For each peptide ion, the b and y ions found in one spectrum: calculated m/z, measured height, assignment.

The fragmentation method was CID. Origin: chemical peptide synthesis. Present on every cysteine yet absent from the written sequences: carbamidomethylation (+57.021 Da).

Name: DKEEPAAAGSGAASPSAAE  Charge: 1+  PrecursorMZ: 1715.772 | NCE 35
502.214: 1 b4+; 561.251: 4 y6+; 599.267: 1 b5+; 632.289: 1 y7+; 670.304: 3 b6+
703.326: 2 y8+; 741.341: 16 b7+; 760.347: 2 y9+; 812.378: 15 b8+; 847.379: 2 y10+
869.400: 7 b9+; 904.401: 9 y11+; 956.432: 11 b10+; 975.438: 12 y12+; 1013.453: 8 b11+
1046.475: 9 y13+; 1084.491: 19 b12+; 1155.528: 41 b13+; 1214.565: 62 y15+; 1242.560: 78 b14+
1339.612: 6 b15+; 1343.607: 6 y16+; 1426.645: 10 b16+; 1472.650: 2 y17+; 1497.682: 24 b17+
1568.719: 58 b18+; 1600.745: 100 y18+

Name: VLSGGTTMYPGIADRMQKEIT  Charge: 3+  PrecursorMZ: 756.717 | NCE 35
300.192: 1 b3+; 679.858: 10 y12++; 761.390: 3 y13++; 826.910: 11 y14++; 877.434: 17 y15++
927.958: 9 y16++; 953.979: 2 b18++; 956.469: 9 y17++; 984.979: 15 y18++; 1020.514: 5 y8+
1028.495: 100 y19++; 1085.038: 2 y20++

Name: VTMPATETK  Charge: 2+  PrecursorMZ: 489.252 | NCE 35
201.123: 18 b2+; 248.160: 3 y2+; 323.674: 4 y6++; 332.164: 3 b3+; 389.194: 51 y7++
439.718: 3 y8++; 478.251: 2 y4+; 549.288: 2 y5+; 646.341: 100 y6+; 730.344: 2 b7+
777.381: 60 y7+; 831.392: 5 b8+; 878.429: 7 y8+

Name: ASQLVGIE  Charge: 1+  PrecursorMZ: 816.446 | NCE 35
287.135: 1 b3+; 400.219: 6 b4+; 417.234: 4 y4+; 499.287: 29 b5+; 530.318: 3 y5+
556.309: 15 b6+; 658.377: 2 y6+; 669.393: 100 b7+

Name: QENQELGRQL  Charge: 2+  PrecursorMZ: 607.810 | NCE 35
258.108: 7 b2+; 260.160: 5 y2+; 372.151: 10 b3+; 416.262: 14 y3+; 473.283: 100 y4+
478.233: 12 b8++; 479.259: 5 y8++; 500.210: 5 b4+; 542.263: 48 b9++; 586.367: 43 y5+
629.253: 5 b5+; 715.410: 26 y6+; 742.337: 10 b6+; 843.468: 7 y7+; 955.459: 12 b8+
957.511: 19 y8+

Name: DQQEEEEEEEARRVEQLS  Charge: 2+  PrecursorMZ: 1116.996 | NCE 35
608.818: 4 y10++; 731.405: 7 y6+; 737.860: 14 y12++; 759.279: 2 b6+; 802.382: 18 y13++
829.848: 4 b13++; 866.903: 11 y14++; 879.382: 4 b14++; 887.506: 2 y7+; 888.322: 4 b7+
931.424: 5 y15++; 943.904: 19 b15++; 958.543: 18 y8+; 995.453: 2 y16++; 1007.933: 9 b16++
1017.364: 2 b8+; 1059.483: 100 y17++; 1064.475: 25 b17++; 1087.585: 11 y9+; 1216.628: 7 y10+
1345.671: 5 y11+; 1346.487: 4 b11+; 1502.588: 4 b12+

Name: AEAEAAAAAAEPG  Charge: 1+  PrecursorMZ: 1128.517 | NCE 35
614.278: 2 b7+; 685.315: 8 b8+; 756.352: 17 b9+; 827.389: 23 b10+; 928.437: 2 y11+
956.432: 100 b11+

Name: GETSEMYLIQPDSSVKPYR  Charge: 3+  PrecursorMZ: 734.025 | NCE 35
288.119: 3 b3+; 375.151: 2 b4+; 418.735: 5 y7++; 435.235: 3 y3+; 504.194: 5 b5+
524.775: 59 y9++; 563.330: 1 y4+; 588.804: 53 y10++; 635.234: 9 b6+; 645.346: 53 y11++
662.398: 1 y5+; 701.888: 29 y12++; 749.430: 1 y6+; 783.420: 100 y13++; 798.297: 9 b7+
836.462: 2 y7+; 848.940: 79 y14++; 883.419: 2 b16++; 911.382: 18 b8+; 913.461: 32 y15++
956.977: 33 y16++; 1007.501: 37 y17++; 1024.466: 24 b9+; 1048.542: 3 y9+; 1152.524: 8 b10+

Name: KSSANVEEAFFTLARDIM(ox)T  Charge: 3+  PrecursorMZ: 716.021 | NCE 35
267.101: 10 y2+; 495.212: 3 y4+; 532.256: 7 b10++; 587.315: 2 b6+; 605.791: 7 b11++
651.313: 8 y5+; 656.314: 8 b12++; 722.350: 10 y6+; 748.375: 17 b14++; 826.426: 40 b15++
835.434: 3 y7+; 883.939: 27 b16++; 916.437: 3 b9+; 936.482: 3 y8+; 940.481: 100 b17++
1013.999: 28 b18++; 1063.505: 5 b10+

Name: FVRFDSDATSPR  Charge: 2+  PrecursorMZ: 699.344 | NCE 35
247.144: 2 b2+; 272.172: 5 y2+; 323.661: 1 y6++; 359.204: 2 y3+; 403.245: 7 b3+
460.251: 3 y4+; 469.722: 2 b8++; 531.289: 100 y5+; 550.314: 2 b4+; 576.276: 4 y10++
625.810: 1 y11++; 646.315: 4 y6+; 665.341: 47 b5+; 733.348: 39 y7+; 752.373: 2 b6+
848.374: 8 y8+; 867.400: 85 b7+; 938.437: 3 b8+; 995.443: 19 y9+; 1039.484: 4 b9+
1126.516: 8 b10+; 1223.569: 1 b11+

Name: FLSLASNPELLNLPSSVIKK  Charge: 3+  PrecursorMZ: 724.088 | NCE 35
261.160: 4 b2+; 348.192: 2 b3+; 532.313: 2 b5+; 758.477: 2 y7+; 776.459: 4 y14++
819.975: 23 y15++; 855.493: 33 y16++; 871.561: 1 y8+; 912.035: 13 y17++; 955.552: 100 y18++
985.604: 1 y9+; 1012.575: 2 b19++

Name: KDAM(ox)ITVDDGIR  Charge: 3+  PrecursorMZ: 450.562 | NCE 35
175.119: 3 y1+; 230.629: 2 y4++; 288.203: 13 y2+; 337.677: 13 y6++; 338.670: 53 b6++
345.224: 10 y3+; 388.201: 27 y7++; 444.743: 100 y8++; 445.718: 3 b8++; 460.251: 9 y4+
462.202: 4 b4+; 503.232: 7 b9++; 518.261: 1 y9++; 531.742: 2 b10++; 553.779: 1 y10++
575.286: 66 b5+; 588.284: 3 b11++; 611.293: 7 y11++; 674.347: 31 y6+; 676.333: 13 b6+
775.394: 10 y7+